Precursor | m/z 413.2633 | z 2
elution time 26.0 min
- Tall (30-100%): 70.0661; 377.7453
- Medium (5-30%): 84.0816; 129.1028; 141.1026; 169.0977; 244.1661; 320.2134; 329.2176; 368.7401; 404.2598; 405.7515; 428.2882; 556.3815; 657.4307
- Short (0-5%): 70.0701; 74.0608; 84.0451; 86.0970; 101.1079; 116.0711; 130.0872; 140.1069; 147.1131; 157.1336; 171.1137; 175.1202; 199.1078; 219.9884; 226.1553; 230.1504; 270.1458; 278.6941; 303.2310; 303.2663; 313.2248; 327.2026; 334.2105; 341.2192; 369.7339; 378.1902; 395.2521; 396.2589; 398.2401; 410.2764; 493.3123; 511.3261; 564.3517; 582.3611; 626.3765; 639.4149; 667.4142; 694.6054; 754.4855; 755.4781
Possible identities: {"APTKK(+56.03)PK": "strong, 90%"}
PTMs: propionylation on K5
Chemical formula: C38H68N10O10
Calculated monoisotopic mass: 824.5120 Da
Precursor mass error: +0.1 ppm
Matched intensity: 90%
Backbone bonds with an ion: 6 of 6
Protein match: Histone H1.0 (H1-0, P07305)
Organism: Homo sapiens
Order not fixed by the main ion series: none
Peak labels: y6²⁺ 377.7453, imm(P) 70.0661, a2 141.1026, y5 657.4307, b2 169.0977, y5-H2O²⁺ 320.2134, y3 428.2882, y1-H2O 129.1028, y6-H2O²⁺ 368.7401, y4 556.3815, prec-H2O²⁺ 404.2598, y2 244.1661, imm(K-NH3) 84.0816, y5²⁺ 329.2176, int. PT-CO 171.1137, int. PTKK(+56.03) 511.3261, int. PT 199.1078, y2-H2O 226.1553, y1 147.1131, y6 754.4855, int. TK 230.1504, int. KK(+56.03) 313.2248, b3 270.1458, int. PTK 327.2026, imm(T) 74.0608, y3-H2O 410.2764, y5-H2O 639.4149, b4 398.2401, b5-H2O 564.3517, b5 582.3611, y4²⁺ 278.6941, imm(K) 101.1079, y1-NH3 130.0872

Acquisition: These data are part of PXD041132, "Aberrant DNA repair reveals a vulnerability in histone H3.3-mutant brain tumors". Organism(s): Homo sapiens. Experimental condition: strain: U2OS; material: cells (histone gel bands from total extract). The peptides result from digestion with trypsin. Note that the data were acquired on Q Exactive HF with HCD fragmentation.